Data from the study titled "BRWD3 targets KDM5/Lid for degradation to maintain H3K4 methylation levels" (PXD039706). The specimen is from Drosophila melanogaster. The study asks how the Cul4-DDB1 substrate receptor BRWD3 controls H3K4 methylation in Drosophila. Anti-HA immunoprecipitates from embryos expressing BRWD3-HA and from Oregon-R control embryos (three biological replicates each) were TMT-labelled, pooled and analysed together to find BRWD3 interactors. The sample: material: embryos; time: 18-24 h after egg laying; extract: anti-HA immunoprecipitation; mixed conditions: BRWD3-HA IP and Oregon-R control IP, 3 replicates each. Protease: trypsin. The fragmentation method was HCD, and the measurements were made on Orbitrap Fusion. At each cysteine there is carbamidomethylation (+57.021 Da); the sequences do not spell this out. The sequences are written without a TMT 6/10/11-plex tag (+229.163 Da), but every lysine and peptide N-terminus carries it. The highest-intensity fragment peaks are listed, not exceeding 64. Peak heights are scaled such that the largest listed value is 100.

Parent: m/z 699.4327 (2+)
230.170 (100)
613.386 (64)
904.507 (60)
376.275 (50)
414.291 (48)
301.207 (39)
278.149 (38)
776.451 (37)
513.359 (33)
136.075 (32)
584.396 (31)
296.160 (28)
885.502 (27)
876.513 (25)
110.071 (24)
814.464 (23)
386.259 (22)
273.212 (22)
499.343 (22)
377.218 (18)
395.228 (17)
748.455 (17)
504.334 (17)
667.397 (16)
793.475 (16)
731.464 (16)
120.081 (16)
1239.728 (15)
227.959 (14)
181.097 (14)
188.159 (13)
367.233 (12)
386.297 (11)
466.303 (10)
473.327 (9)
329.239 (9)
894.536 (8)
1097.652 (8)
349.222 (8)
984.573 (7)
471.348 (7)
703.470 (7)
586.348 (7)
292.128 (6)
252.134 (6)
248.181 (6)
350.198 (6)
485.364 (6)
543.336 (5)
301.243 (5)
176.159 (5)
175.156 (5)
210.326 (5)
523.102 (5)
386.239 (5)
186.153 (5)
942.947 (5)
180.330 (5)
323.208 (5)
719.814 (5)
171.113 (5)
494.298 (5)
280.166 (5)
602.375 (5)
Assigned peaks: imm(F) (120.081); imm(Y) (136.075); whole tag (230.170); a1 (273.212); b1 (301.207); y1 (376.275); a2 (386.297); b2 (414.291); a3 (485.364); y2 (504.334); b3 (513.359); b4 (584.396); y3 (667.397); a5 (703.470); b5 (731.464); y4 (814.464); b6-H2O (876.513); y5 (885.502); b6 (894.536); y6 (984.573); y7 (1097.652)
First choice: ALVAFYQK (confidence 0.99)
Mods: only the fixed ones; Error: +1.7 ppm; Matched intensity: 48%; Bonds covered: 7 of 7; Precursor neutral mass: 1396.851 Da; Residues the ladder does not order: none